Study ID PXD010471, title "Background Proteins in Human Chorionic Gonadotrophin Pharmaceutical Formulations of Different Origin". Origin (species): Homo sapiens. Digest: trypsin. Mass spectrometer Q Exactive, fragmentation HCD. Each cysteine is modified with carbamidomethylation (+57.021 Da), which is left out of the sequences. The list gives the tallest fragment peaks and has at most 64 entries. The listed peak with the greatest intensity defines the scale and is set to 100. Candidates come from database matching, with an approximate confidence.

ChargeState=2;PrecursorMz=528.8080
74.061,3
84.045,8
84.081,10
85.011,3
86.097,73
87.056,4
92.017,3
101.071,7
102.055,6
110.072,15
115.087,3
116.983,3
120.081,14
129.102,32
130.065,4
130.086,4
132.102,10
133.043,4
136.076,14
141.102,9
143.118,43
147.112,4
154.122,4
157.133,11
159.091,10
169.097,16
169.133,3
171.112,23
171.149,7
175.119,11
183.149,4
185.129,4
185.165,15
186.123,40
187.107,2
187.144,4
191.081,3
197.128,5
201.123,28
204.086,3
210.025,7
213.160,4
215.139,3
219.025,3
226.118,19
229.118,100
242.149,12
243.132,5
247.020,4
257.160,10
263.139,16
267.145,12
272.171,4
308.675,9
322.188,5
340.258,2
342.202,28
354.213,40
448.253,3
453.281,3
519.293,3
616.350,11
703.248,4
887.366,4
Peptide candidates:
#1 VELVPAGKPF | 99%
Theoretical neutral mass: 1055.6015 Da
Precursor error: -0.1 ppm
Cleavage: one end was not made by the enzyme
Order not shown by the fragments: V1-E2, G7-K8, P9-F10
Peak identities: 84.045 immonium E-H2O, 84.081 immonium K-NH3, 86.097 immonium L/I, 102.055 immonium E, 120.081 immonium F, 201.123 a2, 226.118 internal-PAG, 229.118 b2, 257.160 internal-AGK, 263.139 y2, 308.675 y6²⁺, 342.202 b3, 354.213 internal-PAGK, 448.253 y4, 519.293 y5, 616.350 y6